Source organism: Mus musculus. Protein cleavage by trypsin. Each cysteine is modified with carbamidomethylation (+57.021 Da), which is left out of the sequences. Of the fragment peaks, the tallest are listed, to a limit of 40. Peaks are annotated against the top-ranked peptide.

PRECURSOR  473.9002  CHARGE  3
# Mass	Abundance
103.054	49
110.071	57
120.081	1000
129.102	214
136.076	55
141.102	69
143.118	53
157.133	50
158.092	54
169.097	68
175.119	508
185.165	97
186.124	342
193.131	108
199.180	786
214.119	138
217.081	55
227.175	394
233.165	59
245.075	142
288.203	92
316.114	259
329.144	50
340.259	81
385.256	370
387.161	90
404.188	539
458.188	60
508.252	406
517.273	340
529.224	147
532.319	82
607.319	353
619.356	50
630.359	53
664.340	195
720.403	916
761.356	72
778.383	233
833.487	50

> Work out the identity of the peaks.
mz,ion
175.119,y1 +R
404.188,y3 +ND
517.273,y4 +I
664.340,y5 +F
778.383,y6 +N
214.119,b2 +NV
329.144,b3 +D
458.188,b4 +E
529.224,b5 +A
158.092,y1-NH3
387.161,y3-NH3
761.356,y6-NH3
186.124,a2
217.081,DE-CO internal
245.075,DE internal
316.114,DEA internal
120.081,imm. F

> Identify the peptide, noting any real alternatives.
NVDEAINFINDR (99%)
Probably mixed in: LILVGFER (2+), giving b2 227.175, b3 340.259, y4 508.252, y5 607.319, y6 720.403, y7 833.487